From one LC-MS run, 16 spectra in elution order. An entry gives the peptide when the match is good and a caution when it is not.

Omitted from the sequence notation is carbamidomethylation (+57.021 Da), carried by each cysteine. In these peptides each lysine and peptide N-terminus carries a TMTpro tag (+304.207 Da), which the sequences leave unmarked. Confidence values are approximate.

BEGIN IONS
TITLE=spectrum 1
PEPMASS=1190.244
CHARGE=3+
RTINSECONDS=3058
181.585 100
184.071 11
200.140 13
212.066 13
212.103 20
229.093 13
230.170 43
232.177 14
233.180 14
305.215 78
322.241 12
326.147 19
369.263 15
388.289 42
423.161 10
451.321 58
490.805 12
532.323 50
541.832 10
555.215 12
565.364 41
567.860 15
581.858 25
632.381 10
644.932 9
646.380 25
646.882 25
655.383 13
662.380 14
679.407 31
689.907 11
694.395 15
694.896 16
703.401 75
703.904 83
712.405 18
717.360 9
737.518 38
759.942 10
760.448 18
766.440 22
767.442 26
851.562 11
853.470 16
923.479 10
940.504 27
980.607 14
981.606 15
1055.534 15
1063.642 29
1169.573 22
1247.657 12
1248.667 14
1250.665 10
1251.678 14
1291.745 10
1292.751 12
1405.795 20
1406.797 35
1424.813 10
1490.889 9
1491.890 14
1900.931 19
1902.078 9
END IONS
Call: KNET(ph)VENIPNNNDNNNDSSSNNK at M+1
Conf.: highly likely, 85%
Monoisotopic mass: 3566.7056 Da | Source protein: Uncharacterized protein (PF3D7_1237500, Q8I548) | Location: 939-961
Identified fragments:
- 212.103: int(PN)
- 229.093: int(NN)
- 305.215: intact tag
- 326.147: int(PNN)
- 369.263: b1^2
- 451.321: y1
- 490.805: b3^2
- 532.323: b4-H3PO4^2
- 555.215: int(PNNND)
- 565.364: y2
- 581.858: b5-H3PO4^2
- 646.380: b6-H3PO4^2
- 646.882: b6-H3PO4^2 M+1
- 662.380: y3-NH3
- 679.407: y3
- 703.401: b7-H3PO4^2
- 703.904: b7-H3PO4^2 M+1
- 737.518: b1
- 759.942: b8-H3PO4^2
- 760.448: b8-H3PO4^2 M+1
- 766.440: y4
- 767.442: y4 M+1
- 851.562: b2
- 853.470: y5
- 923.479: y6-NH3
- 940.504: y6
- 980.607: b3
- 981.606: b3 M+1
- 1055.534: y7
- 1063.642: b4-H3PO4
- 1169.573: y8
- 1291.745: b6-H3PO4
- 1292.751: b6-H3PO4 M+1
- 1405.795: b7-H3PO4
- 1406.797: b7-H3PO4 M+1

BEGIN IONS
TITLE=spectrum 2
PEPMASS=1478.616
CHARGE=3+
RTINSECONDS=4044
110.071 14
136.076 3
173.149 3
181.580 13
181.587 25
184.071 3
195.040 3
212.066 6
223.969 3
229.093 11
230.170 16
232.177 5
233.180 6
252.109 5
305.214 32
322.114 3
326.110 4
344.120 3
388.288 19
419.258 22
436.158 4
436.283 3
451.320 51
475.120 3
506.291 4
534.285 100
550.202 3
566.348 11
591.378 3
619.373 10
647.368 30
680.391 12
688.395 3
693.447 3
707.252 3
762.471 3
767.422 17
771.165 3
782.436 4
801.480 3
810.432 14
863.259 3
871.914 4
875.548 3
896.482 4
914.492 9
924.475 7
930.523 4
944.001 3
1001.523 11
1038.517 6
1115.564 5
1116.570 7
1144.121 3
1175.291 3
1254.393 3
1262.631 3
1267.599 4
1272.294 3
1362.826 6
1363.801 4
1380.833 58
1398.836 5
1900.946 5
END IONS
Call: NDIYNNNDNNNNDNNNNNS(ph)DHN(deam)NNFNSFSNDK at M+1
Conf.: less likely, 15%
Other candidates: NDIYNNNDNNNNDNNNNNS(ph)DHNN(deam)NFNSFSNDK at M+1 - less likely, 10%; NDIYNNNDNNNNDNNNNNS(ph)DHNNN(deam)FNSFSNDK at M+1 - less likely, 10%; NDIYNNNDNNNNDNNNNNS(ph)DHNNNFNSFSNDK at M+2 - less likely, 10%
Identified fragments (best match):
- 110.071: H immonium
- 136.076: Y immonium
- 229.093: int(NN)
- 305.214: intact tag
- 344.120: int(NND)
- 419.258: b1
- 451.320: y1
- 506.291: a2
- 534.285: b2
- 566.348: y2
- 619.373: a3
- 647.368: b3
- 680.391: y3
- 767.422: y4
- 782.436: a4
- 810.432: b4
- 871.914: y12^2
- 896.482: y5-H2O
- 914.492: y5
- 924.475: b5
- 1001.523: y6
- 1038.517: b6
- 1115.564: y7
- 1116.570: y7 M+1
- 1262.631: y8
- 1267.599: b8

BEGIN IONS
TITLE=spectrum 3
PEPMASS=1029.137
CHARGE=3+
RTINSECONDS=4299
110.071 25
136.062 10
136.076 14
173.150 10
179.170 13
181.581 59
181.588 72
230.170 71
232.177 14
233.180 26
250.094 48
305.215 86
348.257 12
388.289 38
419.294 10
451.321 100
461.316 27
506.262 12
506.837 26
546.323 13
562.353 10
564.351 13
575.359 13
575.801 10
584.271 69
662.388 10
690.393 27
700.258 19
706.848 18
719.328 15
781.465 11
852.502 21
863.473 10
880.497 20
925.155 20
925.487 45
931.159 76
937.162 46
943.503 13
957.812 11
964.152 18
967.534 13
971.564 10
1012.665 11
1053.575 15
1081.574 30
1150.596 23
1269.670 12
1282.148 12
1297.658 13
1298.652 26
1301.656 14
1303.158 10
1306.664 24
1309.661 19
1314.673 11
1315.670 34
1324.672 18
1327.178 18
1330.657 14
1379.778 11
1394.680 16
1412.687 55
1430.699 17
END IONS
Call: RNSFASNS(ph)FDS(ph)S(ph)NDEKK
Conf.: highly likely, 95%
Monoisotopic mass: 3084.3814 Da | Source protein: non-specific serine/threonine protein kinase (PF3D7_1114700, Q8IIL5) | Location: 6-22
Identified fragments:
- 305.215: intact tag
- 451.321: y1
- 461.316: b1
- 506.837: y3^2
- 564.351: y4^2
- 575.359: b2
- 575.801: b8-H3PO4^2
- 662.388: b3
- 706.848: b10-H3PO4^2
- 852.502: a5
- 863.473: b5-NH3
- 880.497: b5
- 967.534: b6
- 1012.665: y3
- 1053.575: a7
- 1081.574: b7
- 1150.596: b8-H3PO4
- 1297.658: b9-H3PO4
- 1412.687: b10-H3PO4

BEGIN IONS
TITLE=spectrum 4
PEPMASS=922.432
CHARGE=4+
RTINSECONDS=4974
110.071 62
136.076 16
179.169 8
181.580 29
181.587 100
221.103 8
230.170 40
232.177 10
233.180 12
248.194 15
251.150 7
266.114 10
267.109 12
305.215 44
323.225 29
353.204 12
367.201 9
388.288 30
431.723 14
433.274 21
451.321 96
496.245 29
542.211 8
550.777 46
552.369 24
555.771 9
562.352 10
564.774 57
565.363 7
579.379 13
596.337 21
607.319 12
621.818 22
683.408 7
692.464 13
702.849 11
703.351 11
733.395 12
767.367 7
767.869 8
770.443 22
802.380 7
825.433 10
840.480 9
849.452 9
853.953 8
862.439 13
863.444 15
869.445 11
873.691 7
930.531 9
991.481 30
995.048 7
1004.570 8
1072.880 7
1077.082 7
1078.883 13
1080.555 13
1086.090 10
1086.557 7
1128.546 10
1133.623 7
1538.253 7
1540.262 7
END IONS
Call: QYHEEHIYES(ph)LGS(ph)KDS(ph)QDLQK
Conf.: highly likely, 90%
Monoisotopic mass: 3685.6925 Da | Source protein: Malaria antigen (PF3D7_1325400, Q8IE65) | Location: 685-705
Identified fragments:
- 110.071: H immonium
- 136.076: Y immonium
- 251.150: int(HI)
- 267.109: int(HE)
- 305.215: intact tag
- 367.201: b3^2
- 431.723: b4^2
- 433.274: b1
- 451.321: y1
- 496.245: b5^2
- 555.771: b6-H2O^2
- 562.352: y2-NH3
- 564.774: b6^2
- 579.379: y2
- 596.337: b2
- 692.464: y3
- 702.849: b8^2
- 703.351: b8^2 M+1
- 733.395: b3
- 767.367: b9^2
- 767.869: b9^2 M+1
- 862.439: b4
- 863.444: b4 M+1
- 991.481: b5
- 1004.570: y6-H3PO4
- 1128.546: b6

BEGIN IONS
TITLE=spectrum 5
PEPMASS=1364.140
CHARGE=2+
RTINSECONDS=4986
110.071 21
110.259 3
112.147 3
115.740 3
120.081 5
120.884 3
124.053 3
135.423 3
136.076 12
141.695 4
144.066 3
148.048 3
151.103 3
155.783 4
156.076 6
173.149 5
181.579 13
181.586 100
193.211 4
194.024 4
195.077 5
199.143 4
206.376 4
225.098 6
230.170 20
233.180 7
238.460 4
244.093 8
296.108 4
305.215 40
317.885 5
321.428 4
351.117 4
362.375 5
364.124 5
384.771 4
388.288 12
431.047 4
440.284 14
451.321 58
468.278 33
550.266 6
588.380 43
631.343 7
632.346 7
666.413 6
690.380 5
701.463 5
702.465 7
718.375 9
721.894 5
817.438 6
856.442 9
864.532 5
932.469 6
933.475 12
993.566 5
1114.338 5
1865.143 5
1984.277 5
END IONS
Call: YYSVDY(ph)SNENNEYIHK at M+1
Conf.: more likely than not, 65%
Other candidates: YYSVDYS(ph)NENNEYIHK at M+1 - less likely, 30%
Source protein: Protein CINCH (PF3D7_0407800, Q9U0K8) | Location: 1786-1801
Identified fragments (best match):
- 110.071: H immonium
- 136.076: Y immonium
- 305.215: intact tag
- 440.284: a1
- 451.321: y1
- 468.278: b1
- 588.380: y2
- 631.343: b2
- 632.346: b2 M+1
- 690.380: a3
- 701.463: y3
- 702.465: y3 M+1
- 718.375: b3
- 817.438: b4
- 864.532: y4
- 932.469: b5
- 933.475: b5 M+1
- 993.566: y5

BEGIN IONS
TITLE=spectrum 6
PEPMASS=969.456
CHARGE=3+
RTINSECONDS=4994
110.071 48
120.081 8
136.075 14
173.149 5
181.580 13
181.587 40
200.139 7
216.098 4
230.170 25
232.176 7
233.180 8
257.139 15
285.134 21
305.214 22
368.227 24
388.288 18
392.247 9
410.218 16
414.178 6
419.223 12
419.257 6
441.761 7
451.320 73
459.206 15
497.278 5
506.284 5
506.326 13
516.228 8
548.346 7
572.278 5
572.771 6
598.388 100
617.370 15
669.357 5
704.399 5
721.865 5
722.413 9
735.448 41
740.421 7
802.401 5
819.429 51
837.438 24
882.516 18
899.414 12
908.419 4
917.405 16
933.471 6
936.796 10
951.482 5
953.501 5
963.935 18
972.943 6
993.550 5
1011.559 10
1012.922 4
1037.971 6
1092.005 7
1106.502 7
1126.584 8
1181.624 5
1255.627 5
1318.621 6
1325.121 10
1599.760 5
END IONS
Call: SRSSN(deam)NIY(ph)TNEEDEFHFK
Conf.: highly likely, 90%
Monoisotopic mass: 2905.3417 Da | Source protein: Novel putative transporter 1, putative (PF3D7_0104800, Q8I291) | Location: 259-276
Identified fragments:
- 110.071: H immonium
- 120.081: F immonium
- 136.075: Y immonium
- 216.098: int(TN)
- 257.139: int(FH-CO)
- 285.134: int(FH)
- 305.214: intact tag
- 368.227: y3^2
- 392.247: b1
- 410.218: b5-H2O^2
- 414.178: int(EFH)
- 419.223: b5^2
- 441.761: y4^2
- 451.320: y1
- 497.278: y5-H2O^2
- 506.284: y5^2
- 548.346: b2
- 598.388: y2
- 617.370: b3-H2O
- 704.399: b4-H2O
- 722.413: b4
- 735.448: y3
- 819.429: b5-H2O
- 837.438: b5
- 882.516: y4
- 933.471: b6-H2O
- 936.796: p-H3PO4^3
- 951.482: b6
- 993.550: y5-H2O
- 1011.559: y5
- 1012.922: b14^2
- 1126.584: y6
- 1255.627: y7
- 1599.760: y10

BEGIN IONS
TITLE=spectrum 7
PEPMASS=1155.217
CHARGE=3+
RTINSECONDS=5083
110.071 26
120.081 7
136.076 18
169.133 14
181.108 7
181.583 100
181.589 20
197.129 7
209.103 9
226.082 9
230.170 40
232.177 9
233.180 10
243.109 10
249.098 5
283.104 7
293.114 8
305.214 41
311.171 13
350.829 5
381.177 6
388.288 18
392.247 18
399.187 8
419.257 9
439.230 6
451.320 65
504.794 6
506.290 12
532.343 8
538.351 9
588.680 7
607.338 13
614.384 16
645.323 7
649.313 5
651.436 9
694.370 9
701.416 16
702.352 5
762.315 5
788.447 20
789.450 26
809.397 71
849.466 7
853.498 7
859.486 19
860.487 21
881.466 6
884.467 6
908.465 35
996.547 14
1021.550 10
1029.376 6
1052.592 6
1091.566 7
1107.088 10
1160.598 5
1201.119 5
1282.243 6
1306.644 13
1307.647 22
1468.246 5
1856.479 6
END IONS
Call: SNTSDVLSS(ph)EPVNQGFYEQHASSYK at M+1
Conf.: about even, 55%
Other candidates: SNTSDVLS(ph)SEPVNQGFYEQHASSYK at M+1 - about even, 40%
Source protein: Probable ATP-dependent 6-phosphofructokinase (PF3D7_0915400, Q8I2Z8) | Location: 749-773
Identified fragments (best match):
- 110.071: H immonium
- 120.081: F immonium
- 136.076: Y immonium
- 169.133: int(PV-CO)
- 181.108: int(HA-CO)
- 197.129: int(PV)
- 209.103: int(HA)
- 243.109: int(NQ)
- 293.114: int(YE)
- 305.214: intact tag
- 311.171: int(PVN)
- 392.247: b1
- 439.230: int(PVNQ)
- 451.320: y1
- 506.290: b2
- 607.338: b3
- 614.384: y2
- 694.370: b4
- 701.416: y3
- 788.447: y4
- 789.450: y4 M+1
- 809.397: b5
- 859.486: y5
- 860.487: y5 M+1
- 908.465: b6
- 996.547: y6
- 1021.550: b7
- 1306.644: b10-H3PO4
- 1307.647: b10-H3PO4 M+1

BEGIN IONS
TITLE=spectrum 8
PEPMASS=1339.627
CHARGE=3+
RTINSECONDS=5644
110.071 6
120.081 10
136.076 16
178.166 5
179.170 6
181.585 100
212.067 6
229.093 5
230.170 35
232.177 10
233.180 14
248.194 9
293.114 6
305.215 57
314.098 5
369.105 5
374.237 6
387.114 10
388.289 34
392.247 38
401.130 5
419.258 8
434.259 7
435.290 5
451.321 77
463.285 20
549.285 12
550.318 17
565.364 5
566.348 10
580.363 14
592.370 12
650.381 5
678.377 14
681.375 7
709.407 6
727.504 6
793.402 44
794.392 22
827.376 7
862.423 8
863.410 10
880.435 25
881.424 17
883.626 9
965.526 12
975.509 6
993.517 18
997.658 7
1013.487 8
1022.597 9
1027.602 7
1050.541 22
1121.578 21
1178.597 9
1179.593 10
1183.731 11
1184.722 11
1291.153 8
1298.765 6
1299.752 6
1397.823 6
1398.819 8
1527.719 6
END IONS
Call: SASQDSLGAGFSDSDS(ph)DSEYEVVDGENKK at M+1
Conf.: less likely, 30%
Other candidates: SASQDSLGAGFSDS(ph)DSDSEYEVVDGENKK at M+1 - less likely, 25%; SASQDSLGAGFSDSDSDS(ph)EYEVVDGENKK at M+1 - less likely, 20%; SASQDSLGAGFS(ph)DSDSDSEYEVVDGENKK at M+1 - less likely, 15%
Source protein: Rhoptry neck protein 2 (PF3D7_1452000, Q8IKV6) | Location: 764-792
Identified fragments (best match):
- 120.081: F immonium
- 136.076: Y immonium
- 293.114: int(EY)
- 305.215: intact tag
- 392.247: b1
- 435.290: a2
- 451.321: y1
- 463.285: b2
- 550.318: b3
- 592.370: y5^2
- 650.381: a4
- 678.377: b4
- 793.402: b5
- 862.423: b6-H2O
- 863.410: b6-NH3
- 880.435: b6
- 883.626: y2
- 965.526: a7
- 975.509: b7-H2O
- 993.517: b7
- 997.658: y3
- 1050.541: b8
- 1121.578: b9
- 1178.597: b10
- 1179.593: b10 M+1
- 1183.731: y5
- 1298.765: y6
- 1397.823: y7
- 1398.819: y7 M+1
- 1527.719: b13

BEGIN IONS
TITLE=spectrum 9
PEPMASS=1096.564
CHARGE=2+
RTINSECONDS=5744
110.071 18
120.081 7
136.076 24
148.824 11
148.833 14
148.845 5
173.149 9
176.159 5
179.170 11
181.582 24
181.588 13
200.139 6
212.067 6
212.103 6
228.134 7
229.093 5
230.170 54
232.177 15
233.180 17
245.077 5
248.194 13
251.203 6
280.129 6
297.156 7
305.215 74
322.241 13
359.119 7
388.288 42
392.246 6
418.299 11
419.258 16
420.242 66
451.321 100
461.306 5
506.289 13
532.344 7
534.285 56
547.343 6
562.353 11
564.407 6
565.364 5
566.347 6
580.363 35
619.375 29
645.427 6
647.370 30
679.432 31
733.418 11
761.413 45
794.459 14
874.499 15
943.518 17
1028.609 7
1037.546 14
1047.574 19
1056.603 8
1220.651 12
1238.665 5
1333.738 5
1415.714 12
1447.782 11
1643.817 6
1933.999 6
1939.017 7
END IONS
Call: DNINIS(ph)INEDVEK at M+1
Conf.: highly likely, 95%
Other candidates: DNINIS(ph)IN(deam)EDVEK - less likely, 5%
Monoisotopic mass: 2190.1066 Da | Source protein: Centrin-4 (PF3D7_1105500, Q8I714) | Location: 8-20
Identified fragments (best match):
- 200.139: int(NI-CO)
- 228.134: int(NI)
- 245.077: int(ED)
- 305.215: intact tag
- 359.119: int(NED)
- 392.246: a1
- 420.242: b1
- 451.321: y1
- 506.289: a2
- 534.285: b2
- 562.353: y2-H2O
- 580.363: y2
- 619.375: a3
- 647.370: b3
- 679.432: y3
- 733.418: a4
- 761.413: b4
- 794.459: y4
- 874.499: b5
- 943.518: b6-H3PO4
- 1037.546: y6
- 1056.603: b7-H3PO4

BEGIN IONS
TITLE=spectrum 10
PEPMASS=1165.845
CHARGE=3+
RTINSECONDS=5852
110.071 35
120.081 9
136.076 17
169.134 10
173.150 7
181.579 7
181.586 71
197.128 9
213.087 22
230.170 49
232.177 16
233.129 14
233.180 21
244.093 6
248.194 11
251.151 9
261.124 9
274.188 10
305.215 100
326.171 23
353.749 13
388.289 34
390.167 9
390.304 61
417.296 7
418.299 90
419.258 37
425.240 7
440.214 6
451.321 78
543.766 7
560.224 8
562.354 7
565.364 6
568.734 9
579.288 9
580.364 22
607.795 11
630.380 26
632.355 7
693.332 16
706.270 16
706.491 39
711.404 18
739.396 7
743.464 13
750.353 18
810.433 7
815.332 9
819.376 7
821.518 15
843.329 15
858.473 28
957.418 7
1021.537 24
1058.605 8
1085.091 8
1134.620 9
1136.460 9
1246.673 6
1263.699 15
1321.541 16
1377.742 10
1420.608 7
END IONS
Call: NCNGS(ph)SDDANVPYENSDHLYFMEK at M+1
Conf.: more likely than not, 65%
Other candidates: NCNGSS(ph)DDANVPYENSDHLYFMEK at M+1 - less likely, 30%
Source protein: AP2 domain transcription factor (PF3D7_0604100, C6KSN9) | Location: 1837-1860
Identified fragments (best match):
- 110.071: H immonium
- 120.081: F immonium
- 136.076: Y immonium
- 305.215: intact tag
- 390.167: int(PYE)
- 419.258: b1
- 451.321: y1
- 562.354: y2-H2O
- 579.288: b2
- 580.364: y2
- 693.332: b3
- 706.270: int(PYENSD)
- 711.404: y3
- 750.353: b4
- 819.376: b5-H3PO4
- 858.473: y4
- 1021.537: y5
- 1134.620: y6
- 1136.460: b8-H3PO4
- 1321.541: b10-H3PO4
- 1420.608: b11-H3PO4

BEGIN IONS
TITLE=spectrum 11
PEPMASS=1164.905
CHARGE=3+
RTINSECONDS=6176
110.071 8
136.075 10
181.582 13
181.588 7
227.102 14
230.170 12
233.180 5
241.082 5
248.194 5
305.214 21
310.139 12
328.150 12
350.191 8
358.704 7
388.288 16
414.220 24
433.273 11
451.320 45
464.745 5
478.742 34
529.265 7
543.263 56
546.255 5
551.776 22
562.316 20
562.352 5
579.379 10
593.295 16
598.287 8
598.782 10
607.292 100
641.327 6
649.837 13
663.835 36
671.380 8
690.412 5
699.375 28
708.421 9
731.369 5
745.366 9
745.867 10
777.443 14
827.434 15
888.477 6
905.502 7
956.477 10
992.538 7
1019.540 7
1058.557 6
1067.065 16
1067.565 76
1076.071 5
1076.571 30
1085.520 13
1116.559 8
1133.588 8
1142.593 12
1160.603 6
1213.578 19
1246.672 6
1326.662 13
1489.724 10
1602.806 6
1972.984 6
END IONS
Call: QEHQEEQIYLPETFALNNQS(ph)EQK at M+1
Conf.: almost certain, 99%
Monoisotopic mass: 3490.6903 Da | Source protein: Ras-related protein RAB7 (PF3D7_0903200, C0H516) | Location: 177-199
Identified fragments:
- 110.071: H immonium
- 136.075: Y immonium
- 227.102: int(PE)
- 305.214: intact tag
- 310.139: int(PET-H2O)
- 328.150: int(PET)
- 350.191: b3^2
- 414.220: b4^2
- 433.273: b1
- 451.320: y1
- 478.742: b5^2
- 543.263: b6^2
- 546.255: int(PETFA)
- 562.316: b2
- 562.352: y2-NH3
- 579.379: y2
- 598.287: b7-H2O^2
- 598.782: b7-NH3^2
- 607.292: b7^2
- 663.835: b8^2
- 671.380: a3
- 690.412: y3-H2O
- 699.375: b3
- 708.421: y3
- 745.366: b9^2
- 745.867: b9^2 M+1
- 777.443: y4-H3PO4
- 827.434: b4
- 905.502: y5-H3PO4
- 956.477: b5
- 1019.540: y6-H3PO4
- 1085.520: b6
- 1133.588: y7-H3PO4
- 1213.578: b7
- 1246.672: y8-H3PO4
- 1326.662: b8
- 1489.724: b9
- 1602.806: b10

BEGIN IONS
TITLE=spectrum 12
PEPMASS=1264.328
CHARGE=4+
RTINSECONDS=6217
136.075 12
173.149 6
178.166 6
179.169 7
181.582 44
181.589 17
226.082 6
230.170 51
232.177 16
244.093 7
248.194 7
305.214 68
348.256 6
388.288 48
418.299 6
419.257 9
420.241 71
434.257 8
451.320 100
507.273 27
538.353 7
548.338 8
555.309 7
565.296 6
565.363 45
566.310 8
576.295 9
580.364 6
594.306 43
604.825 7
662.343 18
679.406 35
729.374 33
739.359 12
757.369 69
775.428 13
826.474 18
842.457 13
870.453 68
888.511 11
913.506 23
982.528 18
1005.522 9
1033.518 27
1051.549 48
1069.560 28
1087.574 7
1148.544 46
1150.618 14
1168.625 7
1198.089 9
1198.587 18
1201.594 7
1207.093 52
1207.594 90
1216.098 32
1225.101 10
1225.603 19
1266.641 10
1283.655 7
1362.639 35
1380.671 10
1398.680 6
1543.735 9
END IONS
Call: NENLLNENNMDNINMQEKS(ph)ET(ph)EEDLDLERDEDK at M+1
Conf.: about even, 45%
Identified fragments:
- 305.214: intact tag
- 419.257: b1
- 451.320: y1
- 548.338: y2-H2O
- 604.825: y7^2
- 662.343: b3
- 775.428: b4
- 888.511: b5

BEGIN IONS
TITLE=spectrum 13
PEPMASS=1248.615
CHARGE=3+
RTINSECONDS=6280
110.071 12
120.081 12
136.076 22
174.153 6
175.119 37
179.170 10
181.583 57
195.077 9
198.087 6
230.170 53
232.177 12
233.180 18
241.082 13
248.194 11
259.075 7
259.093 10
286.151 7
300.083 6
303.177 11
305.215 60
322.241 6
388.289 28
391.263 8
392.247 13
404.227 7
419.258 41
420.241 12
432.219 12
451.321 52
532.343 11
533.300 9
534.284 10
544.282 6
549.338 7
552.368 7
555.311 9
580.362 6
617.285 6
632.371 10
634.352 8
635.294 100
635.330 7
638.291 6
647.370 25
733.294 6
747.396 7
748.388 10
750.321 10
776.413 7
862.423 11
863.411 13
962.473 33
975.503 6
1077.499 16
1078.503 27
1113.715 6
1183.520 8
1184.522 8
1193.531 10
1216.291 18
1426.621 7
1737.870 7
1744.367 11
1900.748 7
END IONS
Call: NIDEKNS(ph)EEEEKLDDIVDACTQR at M+1
Conf.: highly likely, 95%
Monoisotopic mass: 3741.8226 Da | Source protein: Origin recognition complex subunit 2 (PF3D7_0705300, Q8IC17) | Location: 454-476
Identified fragments:
- 175.119: y1
- 286.151: y2-NH3
- 303.177: y2
- 305.215: intact tag
- 391.263: a1
- 404.227: y3
- 419.258: b1
- 532.343: b2
- 617.285: y5-H2O
- 635.294: y5
- 647.370: b3
- 733.294: y6-NH3
- 750.321: y6
- 776.413: b4
- 962.473: y8
- 1077.499: y9
- 1078.503: y9 M+1

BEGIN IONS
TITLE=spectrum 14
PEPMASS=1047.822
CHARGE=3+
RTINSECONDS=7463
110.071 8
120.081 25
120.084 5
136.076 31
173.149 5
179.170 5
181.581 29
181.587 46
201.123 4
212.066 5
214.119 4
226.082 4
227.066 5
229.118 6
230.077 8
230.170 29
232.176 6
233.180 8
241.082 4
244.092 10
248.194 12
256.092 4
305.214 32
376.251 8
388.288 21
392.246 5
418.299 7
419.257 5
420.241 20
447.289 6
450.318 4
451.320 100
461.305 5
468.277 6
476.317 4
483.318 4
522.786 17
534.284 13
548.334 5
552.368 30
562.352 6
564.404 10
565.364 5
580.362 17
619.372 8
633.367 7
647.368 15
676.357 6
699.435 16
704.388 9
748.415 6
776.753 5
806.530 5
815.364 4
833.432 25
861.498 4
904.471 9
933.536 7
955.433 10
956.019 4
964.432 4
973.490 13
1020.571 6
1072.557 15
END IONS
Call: DNLGEAS(ph)VVS(ph)NVNENNSSFFTK at M+1
Conf.: highly likely, 85%
Monoisotopic mass: 3139.4398 Da | Source protein: Uncharacterized protein (PF3D7_1124300, Q8IIC0) | Location: 29-50
Identified fragments:
- 120.081: F immonium
- 214.119: int(NV)
- 226.082: int(NE-H2O)
- 244.092: int(NE)
- 305.214: intact tag
- 392.246: a1
- 420.241: b1
- 451.320: y1
- 534.284: b2
- 552.368: y2
- 619.372: a3
- 647.368: b3
- 699.435: y3
- 704.388: b4
- 833.432: b5
- 904.471: b6
- 933.536: y5
- 973.490: b7-H3PO4
- 1020.571: y6
- 1072.557: b8-H3PO4

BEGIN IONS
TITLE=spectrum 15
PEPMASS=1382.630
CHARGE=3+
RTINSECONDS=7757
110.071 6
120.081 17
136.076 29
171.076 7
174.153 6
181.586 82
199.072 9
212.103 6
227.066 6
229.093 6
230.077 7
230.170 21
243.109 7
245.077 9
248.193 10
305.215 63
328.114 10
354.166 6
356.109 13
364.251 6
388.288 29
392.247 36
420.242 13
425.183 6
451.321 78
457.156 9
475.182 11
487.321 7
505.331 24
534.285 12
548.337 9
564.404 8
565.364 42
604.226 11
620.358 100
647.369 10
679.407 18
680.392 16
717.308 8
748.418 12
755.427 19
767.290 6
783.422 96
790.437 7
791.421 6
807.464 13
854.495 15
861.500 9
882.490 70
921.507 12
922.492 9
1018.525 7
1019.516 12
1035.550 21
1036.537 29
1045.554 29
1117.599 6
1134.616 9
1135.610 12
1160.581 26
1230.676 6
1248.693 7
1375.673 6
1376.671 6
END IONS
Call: SIDYVYDNTS(ph)NDNNYFTDEELLVN(deam)NQNNK at M+1
Conf.: about even, 50%
Other candidates: SIDYVYDNTS(ph)NDNNYFTDEELLVNN(deam)QNNK at M+1 - less likely, 25%
Identified fragments (best match):
- 120.081: F immonium
- 136.076: Y immonium
- 227.066: int(DE-H2O)
- 229.093: int(NN)
- 230.077: int(DN)
- 243.109: int(NQ)
- 245.077: int(DE)
- 305.215: intact tag
- 364.251: a1
- 392.247: b1
- 425.183: int(NYF)
- 451.321: y1
- 487.321: b2-H2O
- 505.331: b2
- 548.337: y2-NH3
- 565.364: y2
- 620.358: b3
- 679.407: y3
- 755.427: a4
- 783.422: b4
- 790.437: y4-NH3
- 807.464: y4
- 854.495: a5
- 882.490: b5
- 921.507: y5
- 1019.516: y6-NH3
- 1036.537: y6
- 1045.554: b6
- 1135.610: y7
- 1160.581: b7
- 1248.693: y8
- 1375.673: b9
- 1376.671: b9 M+1

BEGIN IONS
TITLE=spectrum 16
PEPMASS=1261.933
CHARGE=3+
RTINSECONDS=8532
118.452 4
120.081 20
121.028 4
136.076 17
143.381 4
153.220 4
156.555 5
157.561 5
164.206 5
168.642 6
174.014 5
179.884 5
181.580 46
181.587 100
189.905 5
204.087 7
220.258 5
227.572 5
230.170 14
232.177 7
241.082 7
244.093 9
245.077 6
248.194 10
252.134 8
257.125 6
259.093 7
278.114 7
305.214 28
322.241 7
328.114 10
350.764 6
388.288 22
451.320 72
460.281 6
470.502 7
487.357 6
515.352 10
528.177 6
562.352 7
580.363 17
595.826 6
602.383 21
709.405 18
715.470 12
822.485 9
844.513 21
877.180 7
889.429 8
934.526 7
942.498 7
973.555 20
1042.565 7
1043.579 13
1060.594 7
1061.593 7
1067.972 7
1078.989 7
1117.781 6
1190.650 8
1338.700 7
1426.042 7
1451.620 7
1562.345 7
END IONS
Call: PLSIEES(ph)FENSEESEESVADIQQLEEK
Conf.: about even, 40%
Other candidates: PLSIEESFENS(ph)EESEESVADIQQLEEK - about even, 40%; PLSIEESFENSEES(ph)EESVADIQQLEEK - less likely, 5%; PLSIEESFENSEESEES(ph)VADIQQLEEK - less likely, 5%
Source protein: Calmodulin (PF3D7_1246400, Q8I4W8) | Location: 45-71
Identified fragments (best match):
- 120.081: F immonium
- 305.214: intact tag
- 451.320: y1
- 487.357: a2
- 515.352: b2
- 562.352: y2-H2O
- 580.363: y2
- 602.383: b3
- 709.405: y3
- 715.470: b4
- 822.485: y4
- 844.513: b5
- 973.555: b6
- 1060.594: y6-H2O
- 1061.593: y6-H2O M+1

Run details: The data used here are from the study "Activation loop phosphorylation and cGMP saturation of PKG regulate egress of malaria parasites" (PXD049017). The biological source of the sample is Plasmodium falciparum 3D7. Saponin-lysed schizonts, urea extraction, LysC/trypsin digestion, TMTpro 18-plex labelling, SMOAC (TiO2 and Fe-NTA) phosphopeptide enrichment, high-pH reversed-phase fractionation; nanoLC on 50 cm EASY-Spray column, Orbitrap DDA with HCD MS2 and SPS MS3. Cleaved with trypsin. Instrument and fragmentation method: Orbitrap Eclipse, HCD.